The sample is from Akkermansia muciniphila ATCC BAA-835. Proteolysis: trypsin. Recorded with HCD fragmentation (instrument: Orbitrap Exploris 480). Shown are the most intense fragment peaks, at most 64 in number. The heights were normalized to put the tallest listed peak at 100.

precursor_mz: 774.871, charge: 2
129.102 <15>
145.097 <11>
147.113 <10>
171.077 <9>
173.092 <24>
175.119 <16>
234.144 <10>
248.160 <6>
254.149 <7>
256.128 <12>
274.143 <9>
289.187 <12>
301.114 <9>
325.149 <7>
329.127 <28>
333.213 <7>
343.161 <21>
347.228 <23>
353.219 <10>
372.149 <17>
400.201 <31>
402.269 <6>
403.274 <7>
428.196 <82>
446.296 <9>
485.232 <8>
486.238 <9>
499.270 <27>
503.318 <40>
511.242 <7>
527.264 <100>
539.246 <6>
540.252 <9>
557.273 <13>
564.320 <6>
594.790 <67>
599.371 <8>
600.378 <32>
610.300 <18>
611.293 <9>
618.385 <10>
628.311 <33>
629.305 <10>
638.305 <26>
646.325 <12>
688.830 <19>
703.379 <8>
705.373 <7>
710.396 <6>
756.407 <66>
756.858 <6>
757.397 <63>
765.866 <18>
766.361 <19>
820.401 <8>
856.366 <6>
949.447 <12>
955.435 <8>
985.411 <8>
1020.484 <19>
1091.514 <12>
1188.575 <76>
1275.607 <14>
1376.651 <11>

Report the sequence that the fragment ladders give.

The precursor ion (m/z 774.871, charge 2+) has a neutral mass of 1547.727 Da.

Beginning at water plus a proton (19.018), read the y ions from the C-terminus:
y1 147.113: +128.095 = K
y2 234.144: +87.031 = S
y3 333.213: +99.069 = V
y 705.373: +372.160 = a gap consistent with W + W
y 820.401: +115.028 = D
y 949.447: +129.046 = E
y 1020.484: +71.037 = A
y 1091.514: +71.030 = A
y 1188.575: +97.061 = P
y 1275.607: +87.032 = S
y 1376.651: +101.044 = T
Mass difference, last y ion to MH+: 172.08 = a gap consistent with A + T

From the N-terminus, the b series, with one proton (1.007) as its origin:
b2 173.092: +172.085 = a gap consistent with A + T
b3 274.143: +101.051 = T

These singly charged ions give only part of the sequence: {172.085}TSPAAED{372.160}VSK.

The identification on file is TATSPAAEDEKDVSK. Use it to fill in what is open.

Gap 172.085 -> TA (172.085)
Gap 372.160 -> EKD (372.164)
Peptide mass: 1547.731 Da (calculated).

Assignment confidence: almost certain, 99%
Labelled peaks:
mz,ion
147.113,y1
234.144,y2
333.213,y3
705.373,y6
820.401,y7
949.447,y8
1020.484,y9
1091.514,y10
1188.575,y11
594.790,y11²⁺
1275.607,y12
638.305,y12²⁺
1376.651,y13
688.830,y13²⁺
173.092,b2
274.143,b3
129.102,y1-H2O
629.305,y12-H2O²⁺
256.128,b3-H2O
343.161,b4-H2O
145.097,a2
765.866,precursor-H2O²⁺
766.361,precursor-NH3²⁺